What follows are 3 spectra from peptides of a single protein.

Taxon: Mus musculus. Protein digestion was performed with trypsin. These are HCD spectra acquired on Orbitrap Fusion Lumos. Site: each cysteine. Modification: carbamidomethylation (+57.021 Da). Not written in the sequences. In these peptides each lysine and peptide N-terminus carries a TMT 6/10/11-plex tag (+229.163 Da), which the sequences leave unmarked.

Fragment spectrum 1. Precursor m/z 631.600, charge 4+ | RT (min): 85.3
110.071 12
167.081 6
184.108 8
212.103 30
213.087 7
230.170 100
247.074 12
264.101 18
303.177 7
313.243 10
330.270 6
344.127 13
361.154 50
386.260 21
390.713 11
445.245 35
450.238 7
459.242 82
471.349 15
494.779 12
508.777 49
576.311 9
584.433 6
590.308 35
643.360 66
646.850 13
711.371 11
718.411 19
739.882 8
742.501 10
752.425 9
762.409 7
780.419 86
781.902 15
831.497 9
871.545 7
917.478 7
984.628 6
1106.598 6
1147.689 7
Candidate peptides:
1. ALNDHHVYLEGTLLKPNM (confidence 99%)
Marked peaks: imm. H (110.071), internal-PN-CO (184.108), internal-PN (212.103), tag ion (230.170), y2-NH3 (247.074), y2 (264.101), y3-NH3 (344.127), y3 (361.154), b5++ (390.713), b6-H2O++ (450.238), b6++ (459.242), internal-LK (471.349), b7++ (508.777), internal-LLK (584.433), b8++ (590.308), b4 (643.360), b9++ (646.850), b10++ (711.371), y4 (718.411), b11++ (739.882), a5 (752.425), b5-H2O (762.409), b5 (780.419), y5 (831.497), b6 (917.478)

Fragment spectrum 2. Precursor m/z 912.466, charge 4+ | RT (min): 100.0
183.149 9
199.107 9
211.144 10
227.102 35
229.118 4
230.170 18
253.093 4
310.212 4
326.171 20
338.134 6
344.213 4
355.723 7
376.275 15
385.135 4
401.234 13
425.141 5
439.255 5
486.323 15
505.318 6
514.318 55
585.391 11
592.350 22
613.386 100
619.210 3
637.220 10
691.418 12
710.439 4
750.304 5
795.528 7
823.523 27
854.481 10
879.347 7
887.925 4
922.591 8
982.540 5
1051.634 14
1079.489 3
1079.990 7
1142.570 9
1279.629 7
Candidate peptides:
1. NGLVPIVEPEVLPDGDHDLEHCQYVSEK (confidence 99%)
Marked peaks: internal-PI-CO (183.149), internal-EP-CO (199.107), internal-PI (211.144), internal-EP (227.102), internal-VE (229.118), tag ion (230.170), internal-DH (253.093), internal-LVP (310.212), internal-VEP (326.171), b1 (344.213), y1 (376.275), internal-PDGD (385.135), b2 (401.234), internal-DGDH (425.141), internal-PIVE (439.255), a3 (486.323), y2 (505.318), b3 (514.318), a4 (585.391), y3 (592.350), b4 (613.386), internal-PDGDHD (637.220), y4 (691.418), b5 (710.439), a6 (795.528), b6 (823.523), y5 (854.481), b7 (922.591), y6 (982.540), b8 (1051.634), y16++ (1079.489), y16++ M+1 (1079.990), y7 (1142.570), y8 (1279.629)

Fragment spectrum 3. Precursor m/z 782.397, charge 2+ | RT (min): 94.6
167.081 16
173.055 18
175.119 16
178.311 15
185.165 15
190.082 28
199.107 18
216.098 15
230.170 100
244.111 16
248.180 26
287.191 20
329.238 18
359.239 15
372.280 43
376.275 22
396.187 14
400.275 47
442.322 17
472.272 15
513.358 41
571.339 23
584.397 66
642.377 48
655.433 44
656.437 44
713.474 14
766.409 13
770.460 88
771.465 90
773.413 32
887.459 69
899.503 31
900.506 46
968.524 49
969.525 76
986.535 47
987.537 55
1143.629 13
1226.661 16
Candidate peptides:
1. GILAADESVGTMGN (confidence 99%)
Marked peaks: y2-NH3 (173.055), y2 (190.082), tag ion (230.170), b1 (287.191), a2 (372.280), b2 (400.275), b3 (513.358), b4 (584.397), b5 (655.433), b6 (770.460), b7 (899.503), b8-H2O (968.524), b8 (986.535), b8 M+1 (987.537)

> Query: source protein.
Fructose-bisphosphate aldolase B (Aldob, Q91Y97).

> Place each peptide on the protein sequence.
GILAADESVGTMGN (29-42), NGLVPIVEPEVLPDGDHDLEHCQYVSEK (181-208), ALNDHHVYLEGTLLKPNM (216-233).

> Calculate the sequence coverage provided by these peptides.
60 of 364 residues, which is 16%.